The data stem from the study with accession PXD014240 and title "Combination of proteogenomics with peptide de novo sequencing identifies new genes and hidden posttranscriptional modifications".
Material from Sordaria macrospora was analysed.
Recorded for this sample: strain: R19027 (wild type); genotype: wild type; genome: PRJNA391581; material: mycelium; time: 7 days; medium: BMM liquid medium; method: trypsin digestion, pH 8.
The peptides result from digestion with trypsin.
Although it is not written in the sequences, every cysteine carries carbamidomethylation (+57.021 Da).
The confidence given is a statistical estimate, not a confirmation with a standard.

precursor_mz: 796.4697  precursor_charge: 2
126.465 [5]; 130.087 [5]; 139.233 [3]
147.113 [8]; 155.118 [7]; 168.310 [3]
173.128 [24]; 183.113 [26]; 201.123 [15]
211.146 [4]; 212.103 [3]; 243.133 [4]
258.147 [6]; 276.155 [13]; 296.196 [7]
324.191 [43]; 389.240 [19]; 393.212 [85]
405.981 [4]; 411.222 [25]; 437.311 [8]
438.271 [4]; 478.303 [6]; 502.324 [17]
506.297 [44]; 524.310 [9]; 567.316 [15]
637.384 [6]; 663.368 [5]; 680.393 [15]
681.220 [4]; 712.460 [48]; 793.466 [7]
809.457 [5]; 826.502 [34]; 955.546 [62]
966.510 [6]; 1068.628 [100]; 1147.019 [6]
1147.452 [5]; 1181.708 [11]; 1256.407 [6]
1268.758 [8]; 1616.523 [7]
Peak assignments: 1068.628 y9, 393.212 b4-18, 955.546 y8, 712.460 y6, 506.297 b5-18, 324.191 b3, 826.502 y7, 183.113 a2, 411.222 b4, 173.128 internal LS-28, 389.240 y3, 502.324 y4, 201.123 internal LS, 276.155 y2, 1181.708 y10, 524.310 b5, 147.113 y1, 437.311 internal PLLL, 1268.758 y11, 296.196 a3, 258.147 y2-18, 637.384 b6, 130.087 y1-17, 243.133 internal LE, 438.271 internal NPLL, 211.146 internal PL, 212.103 internal NP
Best candidate: [Gln->pyro-Glu]-QVLSILENPLLLEK, almost certain
Modifications: cyclisation to pyroglutamate on the N-terminus | Formula: C74H126N16O22 | Calculated mass: 1590.9233 Da | Precursor mass error: +1.0 ppm | Explained intensity: 85% | Neutral mass: 1590.925 Da | Order not fixed by the main ion series: Q1-L3, P9-L10